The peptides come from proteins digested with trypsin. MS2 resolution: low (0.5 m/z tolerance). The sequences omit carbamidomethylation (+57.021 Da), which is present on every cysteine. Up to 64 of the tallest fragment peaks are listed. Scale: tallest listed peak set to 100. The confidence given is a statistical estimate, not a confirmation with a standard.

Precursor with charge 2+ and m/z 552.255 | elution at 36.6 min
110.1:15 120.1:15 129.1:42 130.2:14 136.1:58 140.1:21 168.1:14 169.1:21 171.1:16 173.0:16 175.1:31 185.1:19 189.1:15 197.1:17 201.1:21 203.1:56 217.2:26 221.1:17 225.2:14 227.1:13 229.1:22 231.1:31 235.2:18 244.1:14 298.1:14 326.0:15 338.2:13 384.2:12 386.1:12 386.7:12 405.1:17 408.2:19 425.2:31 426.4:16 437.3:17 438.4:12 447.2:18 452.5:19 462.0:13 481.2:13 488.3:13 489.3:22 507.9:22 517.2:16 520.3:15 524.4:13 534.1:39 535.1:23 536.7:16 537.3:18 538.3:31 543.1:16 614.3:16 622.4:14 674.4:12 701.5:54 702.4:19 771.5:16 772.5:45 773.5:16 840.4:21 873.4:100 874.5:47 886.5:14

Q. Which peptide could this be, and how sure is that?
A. TEGDYLSYR - near certain

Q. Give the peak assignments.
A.
136.1	imm Y
175.1	y1
203.1	a2
231.1	b2
338.2	y2
408.2	y3-17
425.2	y3
437.3	y7^2+
520.3	y4-18
538.3	y4
701.5	y5
702.4	y5 M+1
873.4	y7
874.5	y7 M+1

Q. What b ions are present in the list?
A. b2.

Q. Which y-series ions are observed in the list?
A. y1, y2, y3, y4, y5 and y7.

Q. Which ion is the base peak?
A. m/z: 873.4 | Ion: y7 | Description: the last 7 residues (GDYLSYR), charge 1+